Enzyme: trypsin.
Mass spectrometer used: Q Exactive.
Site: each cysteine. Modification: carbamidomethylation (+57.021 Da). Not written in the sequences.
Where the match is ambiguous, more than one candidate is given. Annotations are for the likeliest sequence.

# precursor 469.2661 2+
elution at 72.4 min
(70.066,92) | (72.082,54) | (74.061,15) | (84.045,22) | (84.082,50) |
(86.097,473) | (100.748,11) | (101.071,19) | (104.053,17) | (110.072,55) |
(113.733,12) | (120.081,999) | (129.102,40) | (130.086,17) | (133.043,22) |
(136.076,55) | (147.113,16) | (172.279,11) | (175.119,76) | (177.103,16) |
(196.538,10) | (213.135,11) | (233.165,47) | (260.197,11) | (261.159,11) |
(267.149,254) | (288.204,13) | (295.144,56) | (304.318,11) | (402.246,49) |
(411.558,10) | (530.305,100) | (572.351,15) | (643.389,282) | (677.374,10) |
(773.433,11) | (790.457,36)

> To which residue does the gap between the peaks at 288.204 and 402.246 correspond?
The gap is 114.042, which matches asparagine (N), residue mass 114.043.

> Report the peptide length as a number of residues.
7 residues long.

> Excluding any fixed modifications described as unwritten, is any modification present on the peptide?
No, there is none to report.

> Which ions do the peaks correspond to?
175.12 -> y1 +R | 288.20 -> y2 +L | 402.25 -> y3 +N | 530.31 -> y4 +Q | 643.39 -> y5 +L | 790.46 -> y6 +F | 295.14 -> b2 +FF | 773.43 -> y6-17 | 267.15 -> a2 | 233.17 -> int FL-28 | 261.16 -> int FL | 84.05 -> imm(Q-17) | 86.10 -> imm(L/I) | 101.07 -> imm(Q) | 120.08 -> imm(F)

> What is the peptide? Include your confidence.
FFLQNLR
Chance of being right: 0.99

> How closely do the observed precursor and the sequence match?
The mass error is -0.5 ppm, as the calculated m/z is 469.2663.